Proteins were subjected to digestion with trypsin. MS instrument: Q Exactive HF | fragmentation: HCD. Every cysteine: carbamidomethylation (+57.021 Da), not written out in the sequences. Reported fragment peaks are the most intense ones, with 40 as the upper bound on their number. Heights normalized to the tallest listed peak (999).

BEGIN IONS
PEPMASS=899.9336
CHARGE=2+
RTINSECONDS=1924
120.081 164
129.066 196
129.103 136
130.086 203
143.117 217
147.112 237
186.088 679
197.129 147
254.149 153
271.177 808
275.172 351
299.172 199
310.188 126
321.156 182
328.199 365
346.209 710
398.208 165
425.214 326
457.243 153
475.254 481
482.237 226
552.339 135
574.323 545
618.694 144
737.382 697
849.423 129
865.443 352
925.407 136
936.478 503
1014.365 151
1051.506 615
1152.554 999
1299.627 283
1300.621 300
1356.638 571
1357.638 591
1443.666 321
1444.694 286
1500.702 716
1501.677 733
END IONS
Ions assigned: y1+ +K (147.112) | y3+ +GA (275.172) | y4+ +A (346.209) | y5+ +E (475.254) | y6+ +V (574.323) | y7+ +Y (737.382) | y8+ +Q (865.443) | y9+ +A (936.478) | y10+ +D (1051.506) | y11+ +T (1152.554) | y12+ +F (1299.627) | y13+ +G (1356.638) | y14+ +S (1443.666) | y15+ +G (1500.702) | b2+ +GA (129.066) | b3+ +G (186.088) | b4+ +L (299.172) | y1-H2O+ (129.103) | y1-NH3+ (130.086) | y4-H2O+ (328.199) | y5-H2O+ (457.243) | b6-H2O+ (425.214) | b7-H2O+ (482.237) | a4+ (271.177) | F immonium (120.081) | y12+ M+1 (1300.621) | y13+ M+1 (1357.638)
Plausible peptides:
- GAGLGSGFTDAQYVEAGAK, 99%
Elemental formula: C78H119N21O28
Theoretical neutral mass: 1797.8533 Da
Precursor error: -0.4 ppm
Bonds covered: 16 of 18
Neutral mass: 1797.853 Da
Order not shown by the fragments: G1-A2, G17-A18